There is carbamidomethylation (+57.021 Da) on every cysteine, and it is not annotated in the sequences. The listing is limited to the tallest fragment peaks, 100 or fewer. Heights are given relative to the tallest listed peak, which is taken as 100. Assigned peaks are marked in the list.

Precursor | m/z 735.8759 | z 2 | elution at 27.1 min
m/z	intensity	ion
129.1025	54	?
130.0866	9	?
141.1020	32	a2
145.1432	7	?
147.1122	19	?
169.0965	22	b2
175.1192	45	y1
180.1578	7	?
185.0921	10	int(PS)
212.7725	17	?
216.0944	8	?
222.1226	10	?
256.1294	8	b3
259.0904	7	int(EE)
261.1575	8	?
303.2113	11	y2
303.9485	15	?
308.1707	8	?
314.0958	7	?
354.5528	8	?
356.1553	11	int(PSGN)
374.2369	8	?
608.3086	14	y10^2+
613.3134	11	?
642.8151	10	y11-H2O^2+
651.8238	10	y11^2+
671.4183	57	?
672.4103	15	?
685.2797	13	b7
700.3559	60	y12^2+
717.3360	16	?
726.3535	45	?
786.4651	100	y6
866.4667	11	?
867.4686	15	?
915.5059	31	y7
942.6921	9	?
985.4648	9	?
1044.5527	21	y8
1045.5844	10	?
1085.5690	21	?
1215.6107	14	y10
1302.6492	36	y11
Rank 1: APSGNEEPCLLKR, very strong, 99%
Theoretical neutral mass: 1469.7297 Da | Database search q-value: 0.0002 | Protein: Filamin-C (Flnc, Q8VHX6) | Location: 1984-1996 | Species: Mus musculus | Precursor neutral mass: 1469.737 Da

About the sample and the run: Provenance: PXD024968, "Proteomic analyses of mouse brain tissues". The sample material stems from Mus musculus. The peptides result from digestion with trypsin. The instrument was Q Exactive HF, and the fragmentation method was HCD.